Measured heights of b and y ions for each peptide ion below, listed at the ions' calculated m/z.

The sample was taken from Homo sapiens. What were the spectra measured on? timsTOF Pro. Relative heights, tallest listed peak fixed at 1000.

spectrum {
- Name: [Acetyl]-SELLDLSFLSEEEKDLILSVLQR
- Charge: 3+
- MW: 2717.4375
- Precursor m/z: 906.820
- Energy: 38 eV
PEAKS
259.092 <592> [b2]
372.177 <87> [b3]
416.262 <301> [y3]
485.261 <194> [b4]
515.330 <350> [y4]
600.288 <534> [b5]
602.362 <815> [y5]
713.372 <369> [b6]
715.446 <1000> [y6]
800.404 <214> [b7]
828.530 <107> [y7]
829.952 <107> [y14++]
886.494 <340> [y15++]
889.423 <699> [b15++]
1002.507 <379> [b17++]
1003.544 <408> [y17++]
1056.641 <87> [y9]
1060.086 <680> [y18++]
1060.556 <417> [b9]
1117.599 <350> [y19++]
1174.141 <369> [y20++]
1230.683 <340> [y21++]
1276.631 <301> [b11]
1534.716 <184> [b13]
}

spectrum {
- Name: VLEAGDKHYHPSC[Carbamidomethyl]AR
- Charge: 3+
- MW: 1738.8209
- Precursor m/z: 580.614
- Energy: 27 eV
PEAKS
514.230 <385> [y8++]
575.786 <490> [b10++]
590.271 <365> [y5]
664.302 <260> [y11++]
699.820 <1000> [y12++]
727.330 <192> [y6]
764.341 <394> [y13++]
1027.453 <414> [y8]
}

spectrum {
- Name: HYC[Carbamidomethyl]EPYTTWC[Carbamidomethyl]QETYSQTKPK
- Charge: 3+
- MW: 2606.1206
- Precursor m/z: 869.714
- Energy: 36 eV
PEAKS
244.166 <1000> [y2]
372.261 <851> [y3]
590.203 <313> [b4]
688.399 <134> [y6]
699.766 <358> [b10++]
952.510 <149> [y8]
1052.414 <433> [b8]
1081.552 <463> [y9]
1154.006 <672> [y18++]
1235.538 <552> [y19++]
1238.494 <134> [b9]
1526.583 <269> [b11]
}

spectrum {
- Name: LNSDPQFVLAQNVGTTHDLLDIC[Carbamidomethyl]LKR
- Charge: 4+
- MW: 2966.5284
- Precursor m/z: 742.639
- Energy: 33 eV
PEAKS
228.134 <237> [b2]
315.166 <495> [b3]
416.298 <443> [y3]
430.193 <103> [b4]
527.246 <722> [b5]
573.321 <330> [y9++]
576.329 <351> [y4]
641.850 <402> [y10++]
655.305 <670> [b6]
689.413 <289> [y5]
692.374 <474> [y11++]
742.898 <454> [y12++]
771.409 <804> [y13++]
802.373 <1000> [b7]
804.440 <516> [y6]
820.943 <526> [y14++]
877.965 <516> [y15++]
901.441 <649> [b8]
941.994 <495> [y16++]
977.512 <691> [y17++]
1014.525 <516> [b9]
1030.608 <113> [y8]
1034.054 <227> [y18++]
1083.589 <608> [y19++]
1085.563 <351> [b10]
1145.635 <454> [y9]
1157.123 <629> [y20++]
1213.621 <423> [b11]
1221.152 <608> [y21++]
1269.678 <433> [y22++]
1282.694 <485> [y10]
1327.664 <227> [b12]
1383.741 <113> [y11]
1541.810 <381> [y13]
1640.879 <227> [y14]
}

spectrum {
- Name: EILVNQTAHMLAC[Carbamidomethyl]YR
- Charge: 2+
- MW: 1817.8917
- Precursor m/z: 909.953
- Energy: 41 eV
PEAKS
338.182 <320> [y2]
356.218 <1000> [b3]
498.213 <427> [y3]
569.250 <507> [y4]
682.334 <120> [y5]
813.375 <867> [y6]
950.434 <280> [y7]
1006.532 <240> [b9]
1021.471 <120> [y8]
1137.572 <427> [b10]
1250.577 <253> [y10]
1250.656 <373> [b11]
1364.620 <267> [y11]
1463.688 <293> [y12]
1481.724 <453> [b13]
1576.772 <160> [y13]
}

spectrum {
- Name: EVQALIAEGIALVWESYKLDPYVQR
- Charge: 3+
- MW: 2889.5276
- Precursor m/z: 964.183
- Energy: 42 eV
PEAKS
357.177 <504> [b3]
428.214 <478> [b4]
509.788 <922> [y8++]
541.298 <1000> [b5]
654.382 <678> [b6]
662.362 <374> [y5]
725.419 <191> [b7]
777.389 <435> [y6]
792.396 <435> [y12++]
890.473 <635> [y7]
898.473 <591> [y14++]
911.483 <96> [b9]
933.991 <400> [y15++]
990.533 <722> [y16++]
1018.568 <383> [y8]
1019.044 <252> [y17++]
1083.565 <391> [y18++]
1119.084 <904> [y19++]
1175.626 <504> [y20++]
1181.631 <226> [y9]
1232.168 <252> [y21++]
1267.686 <548> [y22++]
1268.663 <469> [y10]
1307.757 <191> [b13]
1331.716 <461> [y23++]
1583.785 <469> [y12]
1682.854 <183> [y13]
}

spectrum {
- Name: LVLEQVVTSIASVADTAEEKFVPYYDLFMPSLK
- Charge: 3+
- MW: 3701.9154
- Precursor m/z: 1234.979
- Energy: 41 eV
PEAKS
682.413 <820> [b6]
781.482 <639> [b7]
1153.683 <672> [b11]
1276.628 <803> [y10]
1295.686 <1000> [b24++]
1373.681 <967> [y11]
1411.204 <721> [y25++]
}

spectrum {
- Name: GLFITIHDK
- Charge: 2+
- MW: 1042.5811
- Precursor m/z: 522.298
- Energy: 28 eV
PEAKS
318.181 <683> [b3]
399.199 <689> [y3]
431.265 <221> [b4]
512.283 <248> [y4]
613.330 <1000> [y5]
726.414 <855> [y6]
782.456 <166> [b7]
873.483 <283> [y7]
}

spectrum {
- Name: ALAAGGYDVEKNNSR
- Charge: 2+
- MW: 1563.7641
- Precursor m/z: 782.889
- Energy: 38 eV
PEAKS
256.166 <674> [b3]
327.203 <1000> [b4]
376.194 <214> [y3]
441.246 <686> [b6]
490.237 <686> [y4]
604.309 <416> [b7]
618.332 <573> [y5]
719.336 <124> [b8]
747.374 <562> [y6]
818.404 <674> [b9]
846.443 <865> [y7]
947.447 <393> [b10]
961.470 <438> [y8]
1124.533 <214> [y9]
1181.555 <753> [y10]
1238.576 <854> [y11]
1309.613 <337> [y12]
1380.650 <225> [y13]
}

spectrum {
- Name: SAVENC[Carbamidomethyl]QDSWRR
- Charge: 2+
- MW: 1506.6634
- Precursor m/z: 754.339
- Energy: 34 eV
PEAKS
258.145 <1000> [b3]
387.187 <681> [b4]
604.331 <660> [y4]
789.320 <426> [b7]
904.346 <596> [b8]
1333.559 <511> [b11]
}

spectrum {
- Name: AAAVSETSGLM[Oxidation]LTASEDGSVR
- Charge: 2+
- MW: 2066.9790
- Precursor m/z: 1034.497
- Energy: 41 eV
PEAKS
533.268 <143> [y5]
1034.482 <786> [b11]
1034.511 <957> [y10]
1248.614 <1000> [b13]
1294.631 <514> [y12]
1406.683 <386> [b15]
}